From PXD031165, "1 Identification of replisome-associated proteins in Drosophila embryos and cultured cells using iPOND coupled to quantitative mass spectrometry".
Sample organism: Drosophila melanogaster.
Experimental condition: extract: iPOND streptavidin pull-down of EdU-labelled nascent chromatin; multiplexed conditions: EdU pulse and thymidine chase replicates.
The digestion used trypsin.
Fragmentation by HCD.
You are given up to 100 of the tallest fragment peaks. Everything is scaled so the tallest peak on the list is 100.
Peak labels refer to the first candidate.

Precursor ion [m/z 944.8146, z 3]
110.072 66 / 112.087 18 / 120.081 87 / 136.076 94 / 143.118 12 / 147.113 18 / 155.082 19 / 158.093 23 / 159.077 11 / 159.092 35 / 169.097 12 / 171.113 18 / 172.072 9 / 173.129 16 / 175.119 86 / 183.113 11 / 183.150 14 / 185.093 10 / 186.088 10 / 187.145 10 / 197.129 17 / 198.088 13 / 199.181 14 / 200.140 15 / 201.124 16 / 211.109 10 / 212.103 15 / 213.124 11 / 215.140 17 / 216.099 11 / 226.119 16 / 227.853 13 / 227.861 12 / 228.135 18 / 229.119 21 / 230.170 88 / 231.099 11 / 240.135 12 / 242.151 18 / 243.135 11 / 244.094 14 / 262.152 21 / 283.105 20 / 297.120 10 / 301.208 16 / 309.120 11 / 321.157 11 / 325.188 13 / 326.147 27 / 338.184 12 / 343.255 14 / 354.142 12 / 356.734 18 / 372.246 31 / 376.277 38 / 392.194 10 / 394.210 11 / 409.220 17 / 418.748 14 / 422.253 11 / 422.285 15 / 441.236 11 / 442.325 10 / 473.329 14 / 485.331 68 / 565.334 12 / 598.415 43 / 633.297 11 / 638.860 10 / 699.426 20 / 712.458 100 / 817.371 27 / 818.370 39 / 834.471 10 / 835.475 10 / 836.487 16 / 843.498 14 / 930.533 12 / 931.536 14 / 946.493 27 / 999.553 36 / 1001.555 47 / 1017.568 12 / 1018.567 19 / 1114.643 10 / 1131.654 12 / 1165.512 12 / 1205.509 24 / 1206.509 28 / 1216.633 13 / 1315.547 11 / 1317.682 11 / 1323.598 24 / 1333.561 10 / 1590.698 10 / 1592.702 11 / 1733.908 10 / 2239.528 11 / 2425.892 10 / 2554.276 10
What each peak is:
y1 +R	175.119
y2 +Y	338.184
y3 +A	409.220
y7	817.371
b1 +[+229.1629]-A	301.208
b2 +A	372.246
b3 +I	485.331
b4 +I	598.415
b5 +N	712.458
b6 +M	843.498
b7 +S	930.533
b8 +S	1017.568
y1-NH3	158.093
y2-NH3	321.157
y3-NH3	392.194
y12-NH3	1315.547
b8-H2O	999.553
imm R-NH3	112.087
imm Y	136.076
intact tag	230.170
b7 13C	931.536
Best hit: [+229.1629]-AAIINMSSILGSIQGNTDGGMYAYR
Confidence in the match: confident, 99%
Runners-up: none close
Mods: a TMT 6/10/11-plex tag on the N-terminus
Calculated monoisotopic mass: 2831.4149 Da
Intensity explained: 36%
Bonds covered: 12 of 24
Protein match: LD36273p (sni, Q9W3H4)
Observed mass: 2831.422 Da
Residues whose order the peaks leave open: I9-D18, G19-Y22